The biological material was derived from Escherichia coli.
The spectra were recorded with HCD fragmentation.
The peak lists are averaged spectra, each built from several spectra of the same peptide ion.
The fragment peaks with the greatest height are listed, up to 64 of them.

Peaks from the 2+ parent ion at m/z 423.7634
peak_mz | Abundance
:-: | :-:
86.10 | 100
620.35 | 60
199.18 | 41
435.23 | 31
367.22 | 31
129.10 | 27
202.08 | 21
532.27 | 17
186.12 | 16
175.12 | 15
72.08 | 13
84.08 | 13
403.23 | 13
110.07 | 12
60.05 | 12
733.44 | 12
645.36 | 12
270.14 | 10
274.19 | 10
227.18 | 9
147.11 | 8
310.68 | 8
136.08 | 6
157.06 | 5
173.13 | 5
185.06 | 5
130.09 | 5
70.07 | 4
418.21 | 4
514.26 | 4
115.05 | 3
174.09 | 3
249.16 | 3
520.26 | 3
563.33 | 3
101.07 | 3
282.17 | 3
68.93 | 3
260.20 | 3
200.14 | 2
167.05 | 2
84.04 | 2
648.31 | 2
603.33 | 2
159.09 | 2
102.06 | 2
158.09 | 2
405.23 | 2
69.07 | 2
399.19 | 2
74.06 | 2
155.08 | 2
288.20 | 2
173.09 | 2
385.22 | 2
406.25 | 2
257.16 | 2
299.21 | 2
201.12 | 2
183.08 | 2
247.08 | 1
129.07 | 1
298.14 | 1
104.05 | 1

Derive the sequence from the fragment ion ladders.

The precursor sits at m/z 423.7634 with charge 2+, so the neutral mass is 845.512 Da.

From a start of water plus a proton (19.018), the y ions read from the C-terminal end:
y1 175.12: +156.10 = R
y3 435.23: +260.11 = a gap that may be L/I + M(+15.99), or P + Y (this step gives no order)
y4 563.33: +128.10 = K
y5 620.35: +57.02 = G
y6 733.44: +113.09 = L/I
Between the last y ion and the whole peptide (MH+): 113.08 = L/I

Together the steps give LLGK[260.11 Da]R, with each open stretch written as its mass. L is written for L/I.

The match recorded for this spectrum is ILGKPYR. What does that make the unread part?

Gap 260.11 -> PY (260.116)
The whole peptide comes to 845.512 Da, against 845.512 measured.

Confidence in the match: very strong, 98%
Assignments: 70.07 imm(P), 84.08 imm(K-NH3), 86.10 imm(L/I), 136.08 imm(Y), 158.09 y1-NH3+, 175.12 y1+, 186.12 internal-GK, 199.18 a2+, 227.18 b2+, 282.17 y4++, 299.21 internal-LGK, 310.68 y5++, 367.22 y6++, 418.21 y3-NH3+, 435.23 y3+, 563.33 y4+, 603.33 y5-NH3+, 620.35 y5+, 733.44 y6+